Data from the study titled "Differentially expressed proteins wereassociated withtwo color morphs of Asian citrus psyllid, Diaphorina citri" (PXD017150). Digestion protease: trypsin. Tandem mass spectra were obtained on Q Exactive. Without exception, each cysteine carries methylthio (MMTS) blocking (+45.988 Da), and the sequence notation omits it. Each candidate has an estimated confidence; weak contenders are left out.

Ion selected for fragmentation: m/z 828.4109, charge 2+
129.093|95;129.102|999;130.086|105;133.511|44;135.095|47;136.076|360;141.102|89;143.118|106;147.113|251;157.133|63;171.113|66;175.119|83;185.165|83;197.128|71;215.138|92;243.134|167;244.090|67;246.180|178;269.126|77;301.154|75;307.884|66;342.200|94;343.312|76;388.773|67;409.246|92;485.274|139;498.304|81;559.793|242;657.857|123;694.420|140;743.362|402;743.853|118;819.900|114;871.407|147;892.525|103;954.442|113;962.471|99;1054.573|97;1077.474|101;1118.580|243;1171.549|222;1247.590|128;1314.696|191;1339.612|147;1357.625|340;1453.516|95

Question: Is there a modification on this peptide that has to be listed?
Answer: No modifications to list.

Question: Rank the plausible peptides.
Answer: {"GLKGESNVIECAYVK": "99%"}

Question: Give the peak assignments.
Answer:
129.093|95 ?;129.102|999 y1-H2O;130.086|105 y1-NH3;133.511|44 ?;135.095|47 ?;136.076|360 immonium Y;141.102|89 ?;143.118|106 a2;147.113|251 y1;157.133|63 ?;171.113|66 b2;175.119|83 ?;185.165|83 ?;197.128|71 ?;215.138|92 internal IE-CO;243.134|167 internal IE;244.090|67 ?;246.180|178 y2;269.126|77 ?;301.154|75 internal SNV;307.884|66 ?;342.200|94 internal VIE;343.312|76 ?;388.773|67 ?;409.246|92 y3;485.274|139 b5;498.304|81 ?;559.793|242 ?;657.857|123 ?;694.420|140 ?;743.362|402 y13++;743.853|118 ?;819.900|114 p-NH3++;871.407|147 y7;892.525|103 ?;954.442|113 ?;962.471|99 ?;1054.573|97 ?;1077.474|101 ?;1118.580|243 ?;1171.549|222 y10;1247.590|128 b12;1314.696|191 ?;1339.612|147 y12-H2O;1357.625|340 y12;1453.516|95 ?

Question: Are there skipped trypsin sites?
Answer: 1, namely after K3.

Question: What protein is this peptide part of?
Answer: Malate dehydrogenase, mitochondrial (LOC103509286, A0A3Q0IXQ7), residues 177 to 191.

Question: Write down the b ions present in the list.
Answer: b2, b5 and b12.

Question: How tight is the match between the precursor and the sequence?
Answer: Error in ppm: +0.8 (calculated m/z 828.4102).